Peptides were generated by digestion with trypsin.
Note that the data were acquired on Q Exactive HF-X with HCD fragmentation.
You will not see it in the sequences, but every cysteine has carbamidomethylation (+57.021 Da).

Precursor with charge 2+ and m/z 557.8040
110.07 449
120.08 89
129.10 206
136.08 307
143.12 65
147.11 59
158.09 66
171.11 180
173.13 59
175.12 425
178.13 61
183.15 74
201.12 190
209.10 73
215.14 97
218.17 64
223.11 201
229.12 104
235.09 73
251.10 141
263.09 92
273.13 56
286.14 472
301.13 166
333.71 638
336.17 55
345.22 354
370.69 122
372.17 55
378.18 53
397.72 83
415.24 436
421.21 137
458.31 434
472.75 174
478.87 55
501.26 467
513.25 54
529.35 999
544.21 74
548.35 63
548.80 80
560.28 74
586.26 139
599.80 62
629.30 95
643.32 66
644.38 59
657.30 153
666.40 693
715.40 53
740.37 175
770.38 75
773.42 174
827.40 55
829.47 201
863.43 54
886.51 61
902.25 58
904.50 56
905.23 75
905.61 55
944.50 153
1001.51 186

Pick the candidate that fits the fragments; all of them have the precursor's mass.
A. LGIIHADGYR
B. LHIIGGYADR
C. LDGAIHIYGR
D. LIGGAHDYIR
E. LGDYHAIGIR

(E)
Match counts for b and y ions: 6 for A, 3 for B, 7 for C, 4 for D and 18 for E.

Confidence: very strong
Peak assignments: 175.12 (y1), 345.22 (y3), 458.31 (y4), 529.35 (y5), 666.40 (y6), 333.71 (y6++), 829.47 (y7), 415.24 (y7++), 944.50 (y8), 472.75 (y8++), 1001.51 (y9), 501.26 (y9++), 171.11 (b2), 286.14 (b3), 586.26 (b5), 657.30 (b6), 770.38 (b7), 827.40 (b8), 158.09 (y1-NH3), 143.12 (a2), 629.30 (a6), 548.80 (precursor-H2O++), 209.10 (internal HA), 273.13 (internal YH-CO), 301.13 (internal YH), 372.17 (internal YHA), 110.07 (imm. H), 136.08 (imm. Y)